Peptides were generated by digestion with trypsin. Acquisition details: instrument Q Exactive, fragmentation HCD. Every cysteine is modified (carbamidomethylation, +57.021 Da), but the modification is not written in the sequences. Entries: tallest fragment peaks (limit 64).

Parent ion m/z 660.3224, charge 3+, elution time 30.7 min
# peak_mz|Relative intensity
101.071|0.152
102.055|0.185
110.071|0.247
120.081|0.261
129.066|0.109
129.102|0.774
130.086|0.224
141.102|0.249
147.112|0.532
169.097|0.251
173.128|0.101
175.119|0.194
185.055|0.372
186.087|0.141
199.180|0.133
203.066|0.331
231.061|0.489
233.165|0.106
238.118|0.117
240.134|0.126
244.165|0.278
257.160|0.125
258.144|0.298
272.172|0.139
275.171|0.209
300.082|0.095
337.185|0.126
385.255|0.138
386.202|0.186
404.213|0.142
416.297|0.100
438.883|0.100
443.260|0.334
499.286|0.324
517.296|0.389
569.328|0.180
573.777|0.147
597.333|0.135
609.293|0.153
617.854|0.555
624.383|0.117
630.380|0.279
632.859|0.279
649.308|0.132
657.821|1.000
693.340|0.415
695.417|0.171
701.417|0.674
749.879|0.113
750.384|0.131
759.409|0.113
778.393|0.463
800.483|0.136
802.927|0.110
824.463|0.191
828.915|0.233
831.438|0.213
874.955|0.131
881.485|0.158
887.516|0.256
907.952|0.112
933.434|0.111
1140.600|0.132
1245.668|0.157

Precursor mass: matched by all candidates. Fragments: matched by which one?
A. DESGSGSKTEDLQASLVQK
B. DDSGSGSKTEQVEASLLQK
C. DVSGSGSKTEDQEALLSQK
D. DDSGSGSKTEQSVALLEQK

The peptide is DDSGSGSKTEQSVALLEQK (D). How many b and y ions match? 3 for A, 9 for B, 2 for C and 14 for D.

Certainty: very strong, 99%
Annotated peaks:
| m/z | ion |
|---|---|
| 101.07 | immonium Q |
| 102.06 | immonium E |
| 129.10 | y1-18 |
| 130.09 | y1-17 |
| 147.11 | y1 |
| 203.07 | a2 |
| 231.06 | b2 |
| 257.16 | y2-18 |
| 258.14 | y2-17 |
| 275.17 | y2 |
| 300.08 | b3-18 |
| 386.20 | y3-18 |
| 404.21 | y3 |
| 499.29 | y4-18 |
| 517.30 | y4 |
| 630.38 | y5 |
| 701.42 | y6 |
| 759.41 | y14^2 |
| 800.48 | y7 |
| 802.93 | y15^2 |
| 831.44 | y16^2 |
| 874.96 | y17^2 |
| 887.52 | y8 |
| 1245.67 | y11 |